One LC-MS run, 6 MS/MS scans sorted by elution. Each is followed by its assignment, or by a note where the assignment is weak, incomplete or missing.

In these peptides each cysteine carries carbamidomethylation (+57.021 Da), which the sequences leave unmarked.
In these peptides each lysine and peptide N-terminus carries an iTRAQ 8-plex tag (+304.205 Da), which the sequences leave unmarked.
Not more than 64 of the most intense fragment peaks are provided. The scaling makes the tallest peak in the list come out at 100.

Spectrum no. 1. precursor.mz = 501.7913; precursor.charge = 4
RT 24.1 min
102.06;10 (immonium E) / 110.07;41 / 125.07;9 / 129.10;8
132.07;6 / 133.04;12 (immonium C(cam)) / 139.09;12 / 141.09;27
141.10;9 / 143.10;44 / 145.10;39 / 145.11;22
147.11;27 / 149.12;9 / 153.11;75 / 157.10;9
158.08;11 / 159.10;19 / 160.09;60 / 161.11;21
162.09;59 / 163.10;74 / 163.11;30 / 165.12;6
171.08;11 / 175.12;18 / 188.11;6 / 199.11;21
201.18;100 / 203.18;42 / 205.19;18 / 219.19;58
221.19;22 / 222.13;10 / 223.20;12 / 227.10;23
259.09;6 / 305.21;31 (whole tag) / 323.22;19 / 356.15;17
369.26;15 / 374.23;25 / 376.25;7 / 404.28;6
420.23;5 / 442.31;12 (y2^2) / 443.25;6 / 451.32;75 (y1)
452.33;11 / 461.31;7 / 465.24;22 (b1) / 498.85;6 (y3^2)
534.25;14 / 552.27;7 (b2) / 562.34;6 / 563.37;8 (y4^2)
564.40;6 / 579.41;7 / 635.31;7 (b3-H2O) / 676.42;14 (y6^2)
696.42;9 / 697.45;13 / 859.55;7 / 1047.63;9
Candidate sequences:
  CSTPEEIKK | 0.90
Error: -6.4 ppm

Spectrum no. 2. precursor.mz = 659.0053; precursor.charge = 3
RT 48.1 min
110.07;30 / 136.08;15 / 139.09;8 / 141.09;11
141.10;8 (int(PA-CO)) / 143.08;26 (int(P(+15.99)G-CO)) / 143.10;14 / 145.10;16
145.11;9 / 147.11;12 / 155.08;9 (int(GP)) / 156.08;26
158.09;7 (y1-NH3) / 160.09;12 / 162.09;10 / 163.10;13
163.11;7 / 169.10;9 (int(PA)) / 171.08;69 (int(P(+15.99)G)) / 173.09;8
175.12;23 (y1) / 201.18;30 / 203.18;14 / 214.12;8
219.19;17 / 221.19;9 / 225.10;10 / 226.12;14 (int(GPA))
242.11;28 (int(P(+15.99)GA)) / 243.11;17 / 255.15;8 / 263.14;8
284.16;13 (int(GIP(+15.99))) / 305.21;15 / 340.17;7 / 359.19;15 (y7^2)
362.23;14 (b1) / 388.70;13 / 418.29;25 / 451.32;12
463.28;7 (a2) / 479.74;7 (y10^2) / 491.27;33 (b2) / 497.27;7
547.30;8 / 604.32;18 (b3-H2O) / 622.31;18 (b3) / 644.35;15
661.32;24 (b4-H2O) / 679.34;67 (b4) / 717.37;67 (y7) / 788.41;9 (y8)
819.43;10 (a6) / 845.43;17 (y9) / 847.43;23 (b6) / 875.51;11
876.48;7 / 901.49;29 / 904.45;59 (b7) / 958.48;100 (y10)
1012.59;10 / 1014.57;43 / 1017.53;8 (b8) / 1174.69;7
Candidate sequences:
  GEMGPAGIP(+15.99)GAPGLM(+15.99)GAR | 0.55
  GEMGPAGIP(+15.99)GAP(+15.99)GLMGAR | 0.45
The peaks do not settle the modification site.

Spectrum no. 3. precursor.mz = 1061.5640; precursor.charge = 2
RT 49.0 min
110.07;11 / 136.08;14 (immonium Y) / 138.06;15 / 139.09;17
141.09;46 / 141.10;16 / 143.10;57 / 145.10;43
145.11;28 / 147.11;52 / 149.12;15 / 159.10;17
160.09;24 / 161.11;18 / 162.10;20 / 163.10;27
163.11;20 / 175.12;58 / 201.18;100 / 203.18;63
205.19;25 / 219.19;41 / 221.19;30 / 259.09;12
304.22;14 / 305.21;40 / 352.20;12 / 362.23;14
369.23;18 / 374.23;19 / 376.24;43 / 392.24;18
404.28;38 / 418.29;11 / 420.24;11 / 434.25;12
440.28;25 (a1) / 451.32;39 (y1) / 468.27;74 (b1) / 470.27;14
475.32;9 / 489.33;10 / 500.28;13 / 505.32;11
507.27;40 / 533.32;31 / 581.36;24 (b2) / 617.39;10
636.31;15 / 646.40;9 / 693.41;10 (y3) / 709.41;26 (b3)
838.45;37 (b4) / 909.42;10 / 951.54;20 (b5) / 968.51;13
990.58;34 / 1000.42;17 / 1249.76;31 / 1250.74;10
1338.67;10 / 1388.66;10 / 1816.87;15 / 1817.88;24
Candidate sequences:
  YLQEIYNSNNQK | 0.99
Error: -8.5 ppm

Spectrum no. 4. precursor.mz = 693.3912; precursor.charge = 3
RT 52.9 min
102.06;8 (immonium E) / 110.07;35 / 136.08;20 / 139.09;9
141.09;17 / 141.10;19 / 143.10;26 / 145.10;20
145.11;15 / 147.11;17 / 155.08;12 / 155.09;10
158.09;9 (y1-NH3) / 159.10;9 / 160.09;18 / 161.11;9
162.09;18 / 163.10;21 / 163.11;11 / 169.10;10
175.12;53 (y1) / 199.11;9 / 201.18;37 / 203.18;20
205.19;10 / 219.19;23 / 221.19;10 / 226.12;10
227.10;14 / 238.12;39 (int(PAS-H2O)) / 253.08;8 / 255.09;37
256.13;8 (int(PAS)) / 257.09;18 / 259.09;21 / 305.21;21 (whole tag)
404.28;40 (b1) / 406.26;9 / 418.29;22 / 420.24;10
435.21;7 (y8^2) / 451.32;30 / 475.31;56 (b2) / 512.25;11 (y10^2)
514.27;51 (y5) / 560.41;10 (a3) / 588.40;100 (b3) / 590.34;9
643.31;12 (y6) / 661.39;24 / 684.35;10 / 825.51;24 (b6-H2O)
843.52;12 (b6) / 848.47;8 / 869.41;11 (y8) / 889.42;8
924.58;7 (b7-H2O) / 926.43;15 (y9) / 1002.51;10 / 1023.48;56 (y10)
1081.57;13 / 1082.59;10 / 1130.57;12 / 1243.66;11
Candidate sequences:
  VAIPASVLPGPEEPGGQR | 0.99
Error: +2.1 ppm

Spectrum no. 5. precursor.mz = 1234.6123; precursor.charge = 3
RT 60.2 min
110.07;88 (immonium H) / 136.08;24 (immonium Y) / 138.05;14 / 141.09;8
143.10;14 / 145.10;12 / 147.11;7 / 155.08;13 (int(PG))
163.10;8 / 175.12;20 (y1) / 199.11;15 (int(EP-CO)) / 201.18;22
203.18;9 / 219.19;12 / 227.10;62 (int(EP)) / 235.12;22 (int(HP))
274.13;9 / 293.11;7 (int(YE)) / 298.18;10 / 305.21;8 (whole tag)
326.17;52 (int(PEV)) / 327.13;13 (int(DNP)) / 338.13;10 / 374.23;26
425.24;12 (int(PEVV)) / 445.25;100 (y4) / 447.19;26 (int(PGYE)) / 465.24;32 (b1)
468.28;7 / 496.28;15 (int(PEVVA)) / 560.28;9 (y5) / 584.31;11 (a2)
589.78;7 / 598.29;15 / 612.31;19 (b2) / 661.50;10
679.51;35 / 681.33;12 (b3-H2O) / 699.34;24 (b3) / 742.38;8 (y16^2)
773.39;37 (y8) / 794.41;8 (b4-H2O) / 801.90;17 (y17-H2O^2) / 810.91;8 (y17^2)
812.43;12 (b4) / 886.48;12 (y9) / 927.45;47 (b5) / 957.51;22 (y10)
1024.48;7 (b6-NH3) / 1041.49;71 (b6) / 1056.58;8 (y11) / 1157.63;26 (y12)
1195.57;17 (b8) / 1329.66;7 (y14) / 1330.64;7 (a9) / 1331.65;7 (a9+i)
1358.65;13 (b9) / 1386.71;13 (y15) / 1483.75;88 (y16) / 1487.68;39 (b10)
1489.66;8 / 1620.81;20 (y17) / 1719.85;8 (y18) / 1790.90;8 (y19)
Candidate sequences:
  CFSIDNPGYEPEVVAVHPGGDTVAIGGVDGNVR | 0.99
Error: +1.4 ppm

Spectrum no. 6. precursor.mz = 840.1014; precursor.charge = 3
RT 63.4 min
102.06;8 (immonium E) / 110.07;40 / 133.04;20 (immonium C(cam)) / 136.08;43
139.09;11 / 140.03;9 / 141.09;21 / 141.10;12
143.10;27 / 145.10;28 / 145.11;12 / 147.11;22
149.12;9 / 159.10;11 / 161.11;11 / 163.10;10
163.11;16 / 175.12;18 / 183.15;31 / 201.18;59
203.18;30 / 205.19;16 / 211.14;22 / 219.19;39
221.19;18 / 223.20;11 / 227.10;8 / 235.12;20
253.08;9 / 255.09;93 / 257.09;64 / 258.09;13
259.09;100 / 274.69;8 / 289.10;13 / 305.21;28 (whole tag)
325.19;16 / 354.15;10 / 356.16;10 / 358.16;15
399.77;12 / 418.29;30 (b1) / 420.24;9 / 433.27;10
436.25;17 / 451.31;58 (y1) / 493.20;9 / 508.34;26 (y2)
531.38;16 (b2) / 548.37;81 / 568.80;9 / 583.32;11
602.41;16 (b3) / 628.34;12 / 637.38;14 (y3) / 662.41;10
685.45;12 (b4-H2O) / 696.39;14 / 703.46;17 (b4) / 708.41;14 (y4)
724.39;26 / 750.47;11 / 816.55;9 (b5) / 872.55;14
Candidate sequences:
  LLATLCSAEVCQCAEGK | 0.90
Error: -1.1 ppm

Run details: Species sampled: Homo sapiens. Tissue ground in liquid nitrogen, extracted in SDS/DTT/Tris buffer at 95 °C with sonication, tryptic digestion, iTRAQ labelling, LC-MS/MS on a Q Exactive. The protein sample was treated with trypsin for digestion. The mass spectrometer used for acquisition was Q Exactive.